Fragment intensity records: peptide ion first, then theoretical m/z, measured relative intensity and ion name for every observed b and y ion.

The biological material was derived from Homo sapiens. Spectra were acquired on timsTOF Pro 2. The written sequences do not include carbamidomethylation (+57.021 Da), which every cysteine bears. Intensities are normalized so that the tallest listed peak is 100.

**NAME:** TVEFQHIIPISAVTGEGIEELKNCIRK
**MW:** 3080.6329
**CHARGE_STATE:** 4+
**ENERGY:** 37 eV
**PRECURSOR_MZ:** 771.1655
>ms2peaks
303.214 [72] "y2"
477.234 [39] "b4"
484.764 [83] "b8++"
530.800 [60] "y8++"
533.290 [67] "b9++"
576.329 [41] "y4"
595.322 [38] "y9++"
633.348 [61] "b11++"
651.864 [48] "y10++"
668.867 [53] "b12++"
680.374 [59] "y11++"
690.372 [33] "y5"
742.352 [42] "b6"
773.406 [42] "y13++"
818.466 [64] "y6"
823.930 [51] "y14++"
855.436 [43] "b7"
873.464 [35] "y15++"
908.983 [61] "y16++"
952.499 [100] "y17++"
968.520 [7] "b8"
1009.041 [36] "y18++"
1057.567 [57] "y19++"
1114.109 [54] "y20++"
1178.657 [14] "b10"
1189.636 [56] "y9"
1239.181 [26] "y22++"
1265.689 [34] "b11"
1336.726 [29] "b12"
1545.805 [39] "y13"

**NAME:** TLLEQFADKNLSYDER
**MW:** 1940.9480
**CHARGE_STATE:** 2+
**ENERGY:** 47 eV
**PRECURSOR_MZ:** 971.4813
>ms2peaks
304.162 [65] "y2"
457.266 [100] "b4"
582.252 [63] "y4"
669.284 [53] "y5"
732.393 [93] "b6"
896.411 [67] "y7"
918.457 [58] "b8"
1024.506 [29] "y8"
1139.533 [13] "y9"
1210.570 [70] "y10"
1273.679 [12] "b11"
1485.697 [43] "y12"
1638.801 [23] "b14"

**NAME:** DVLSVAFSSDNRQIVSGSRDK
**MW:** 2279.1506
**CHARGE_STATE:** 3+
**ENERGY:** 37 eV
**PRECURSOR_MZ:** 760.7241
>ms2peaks
215.103 [38] "b2"
328.187 [82] "b3"
415.219 [66] "b4"
514.287 [54] "b5"
562.294 [65] "y5"
585.324 [68] "b6"
630.344 [50] "y11++"
646.318 [90] "b12++"
649.326 [49] "y6"
687.858 [100] "y12++"
731.374 [81] "y13++"
732.393 [44] "b7"
748.395 [48] "y7"
774.890 [49] "y14++"
816.423 [55] "b15++"
848.424 [76] "y15++"
861.479 [58] "y8"
883.943 [93] "y16++"
906.457 [7] "b9"
933.477 [73] "y17++"
976.993 [48] "y18++"
1021.484 [63] "b10"
1033.535 [80] "y19++"

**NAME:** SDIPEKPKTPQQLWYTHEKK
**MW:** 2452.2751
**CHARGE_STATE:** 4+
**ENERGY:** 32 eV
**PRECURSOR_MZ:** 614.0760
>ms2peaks
541.309 [73] "y4"
642.357 [42] "y5"
675.357 [100] "b12++"
729.380 [66] "y11++"
805.420 [49] "y6"
892.478 [65] "y14++"
956.526 [47] "y15++"
991.500 [37] "y7"
996.536 [24] "b9"
1069.573 [69] "y17++"
1232.642 [19] "y9"

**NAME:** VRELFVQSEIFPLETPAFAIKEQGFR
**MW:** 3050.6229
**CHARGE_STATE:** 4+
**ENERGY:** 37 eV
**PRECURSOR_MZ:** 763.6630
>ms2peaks
544.790 [62] "b9++"
632.346 [40] "y11++"
645.372 [41] "b5"
682.870 [67] "y12++"
744.440 [6] "b6"
803.933 [67] "y14++"
844.456 [65] "b14++"
852.459 [54] "y15++"
872.499 [50] "b7"
877.489 [15] "y7"
925.994 [100] "y16++"
948.526 [43] "y8"
1088.573 [18] "b9"
1090.573 [31] "y19++"
1201.658 [45] "b10"
1263.684 [55] "y11"

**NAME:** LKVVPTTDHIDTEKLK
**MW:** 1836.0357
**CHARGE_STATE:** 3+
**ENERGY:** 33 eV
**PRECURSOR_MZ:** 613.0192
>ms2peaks
242.186 [42] "b2"
341.255 [38] "b3"
440.323 [43] "b4"
496.282 [60] "b9++"
618.382 [13] "y5"
650.841 [31] "y11++"
699.367 [100] "y12++"
733.409 [38] "y6"
748.901 [39] "y13++"
789.430 [56] "b14++"
798.436 [38] "y14++"
845.972 [40] "b15++"
846.493 [36] "y7"
854.498 [16] "b8"
983.552 [19] "y8"
1098.579 [40] "y9"
1199.627 [25] "y10"
1397.727 [5] "y12"

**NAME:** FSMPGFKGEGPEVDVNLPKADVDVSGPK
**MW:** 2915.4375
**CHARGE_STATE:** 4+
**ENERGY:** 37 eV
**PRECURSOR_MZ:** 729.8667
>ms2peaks
235.108 [50] "b2"
388.219 [51] "y4"
487.287 [32] "y5"
556.801 [100] "y11++"
670.364 [29] "y13++"
682.321 [47] "b13++"
701.383 [29] "y7"
719.899 [82] "y14++"
777.412 [29] "y15++"
816.410 [46] "y8"
826.946 [88] "y16++"
887.447 [20] "y9"
891.468 [52] "y17++"
939.994 [48] "y18++"
951.459 [37] "b18++"
968.505 [38] "y19++"
981.450 [25] "b9"
1015.542 [29] "y10"
1038.471 [27] "b10"
1061.537 [40] "y21++"
1112.595 [18] "y11"
1125.584 [24] "y22++"

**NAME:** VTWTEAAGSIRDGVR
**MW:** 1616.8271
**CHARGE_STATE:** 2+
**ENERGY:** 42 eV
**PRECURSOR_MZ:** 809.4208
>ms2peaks
175.119 [9] "y1"
331.209 [77] "y3"
759.367 [49] "b7"
930.512 [63] "y9"
1016.505 [52] "b10"
1231.639 [100] "y12"
1287.633 [85] "b12"

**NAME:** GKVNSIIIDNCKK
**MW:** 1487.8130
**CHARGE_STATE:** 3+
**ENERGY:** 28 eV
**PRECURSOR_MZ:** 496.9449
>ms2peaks
435.238 [46] "y3"
445.742 [85] "y7++"
486.267 [37] "b5"
549.281 [92] "y4"
599.351 [72] "b6"
652.356 [100] "y11++"
664.308 [41] "y5"
712.435 [27] "b7"
777.392 [45] "y6"
890.476 [19] "y7"
1003.560 [38] "y8"
1090.593 [48] "y9"
1204.635 [47] "y10"

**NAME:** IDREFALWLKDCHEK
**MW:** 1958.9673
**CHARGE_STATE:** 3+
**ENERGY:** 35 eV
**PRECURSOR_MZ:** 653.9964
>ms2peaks
516.269 [100] "b8++"
558.269 [93] "y8++"
688.272 [41] "y5"
732.367 [100] "b6"
816.367 [97] "y6"
845.452 [71] "b7"
929.451 [72] "y7"
1031.531 [20] "b8"
1144.615 [61] "b9"

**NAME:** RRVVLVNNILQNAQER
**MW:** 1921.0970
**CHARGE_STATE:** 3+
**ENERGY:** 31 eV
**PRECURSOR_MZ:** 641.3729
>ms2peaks
532.838 [100] "b9++"
589.380 [48] "b10++"
617.300 [38] "y5"
653.409 [49] "b11++"
745.359 [38] "y6"
858.443 [39] "y7"
1064.669 [30] "b9"

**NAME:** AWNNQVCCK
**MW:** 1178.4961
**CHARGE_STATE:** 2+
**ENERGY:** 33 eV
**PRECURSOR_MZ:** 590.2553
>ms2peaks
258.124 [24] "b2"
307.143 [36] "y2"
372.167 [35] "b3"
467.174 [66] "y3"
566.242 [57] "y4"
614.268 [23] "b5"
694.301 [67] "y5"
713.337 [28] "b6"
808.344 [59] "y6"
873.367 [17] "b7"
922.387 [100] "y7"
1033.398 [20] "b8"
1108.466 [15] "y8"